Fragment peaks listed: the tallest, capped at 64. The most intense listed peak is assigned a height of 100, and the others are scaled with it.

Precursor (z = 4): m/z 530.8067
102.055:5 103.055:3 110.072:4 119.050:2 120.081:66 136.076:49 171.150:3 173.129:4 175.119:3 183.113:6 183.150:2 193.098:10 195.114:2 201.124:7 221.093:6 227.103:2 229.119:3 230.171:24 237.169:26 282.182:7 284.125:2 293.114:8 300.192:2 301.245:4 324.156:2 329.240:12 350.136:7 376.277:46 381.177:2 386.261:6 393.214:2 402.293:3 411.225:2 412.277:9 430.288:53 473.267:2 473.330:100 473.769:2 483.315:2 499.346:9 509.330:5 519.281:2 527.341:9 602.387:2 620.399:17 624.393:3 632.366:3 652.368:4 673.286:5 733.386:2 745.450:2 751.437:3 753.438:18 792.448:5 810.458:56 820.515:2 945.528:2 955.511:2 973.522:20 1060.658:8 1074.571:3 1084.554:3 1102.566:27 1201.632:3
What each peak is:
376.28  y1 +K(+229.16)
473.33  y2 +P
237.17  y2++
620.40  y3 +F
820.52  y5 +TV
329.24  b1 +(+229.16)-V
430.29  b2 +T
527.34  b3 +P
624.39  b4 +P
753.44  b5 +E
810.46  b6 +G
973.52  b7 +Y
1102.57  b8 +E
1201.63  b9 +V
602.39  y3-H2O
412.28  b2-H2O
509.33  b3-H2O
792.45  b6-H2O
955.51  b7-H2O
1084.55  b8-H2O
301.25  a1
402.29  a2
499.35  a3
945.53  a7
1074.57  a8
173.13  int. VT-CO
183.11  int. VT-H2O
193.10  int. GY-CO
195.11  int. PP
201.12  int. VT
221.09  int. GY
227.10  int. PE
229.12  int. EV
282.18  int. VVT-H2O
284.13  int. PEG
293.11  int. YE
300.19  int. VVT
324.16  int. PPE
350.14  int. EGY
381.18  int. PPEG
673.29  int. PPEGYE
102.06  imm. E
120.08  imm. F
136.08  imm. Y
230.17  intact tag
Candidate: (+229.16)-VTPPEGYEVVTVFPK(+229.16) (secure)
Mods: a TMT 6/10/11-plex tag on the N-terminus and a TMT 6/10/11-plex tag on K15
Precursor error: +0.3 ppm
Share of listed intensity explained: 92%
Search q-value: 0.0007
Protein's organism: Homo sapiens
Precursor neutral mass: 2119.198 Da
Order not shown by the fragments: T11-V12

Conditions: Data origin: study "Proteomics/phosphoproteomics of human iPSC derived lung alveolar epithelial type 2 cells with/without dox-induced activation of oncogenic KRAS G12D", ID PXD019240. Organism of origin: Homo sapiens. Sample conditions: strain: iPSC line with NKX2-1 GFP and SFTPC tdTomato reporters; material: iPSC-derived alveolar epithelial type 2 cells; genotype: doxycycline-inducible KRAS G12D in AAVS1; extract: whole proteome; tmt mix: doxycycline vs vehicle. Proteins were proteolysed with trypsin. Spectra from Q Exactive HF-X. Where isotope peaks gave a fragment's charge, it was converted to its singly charged m/z.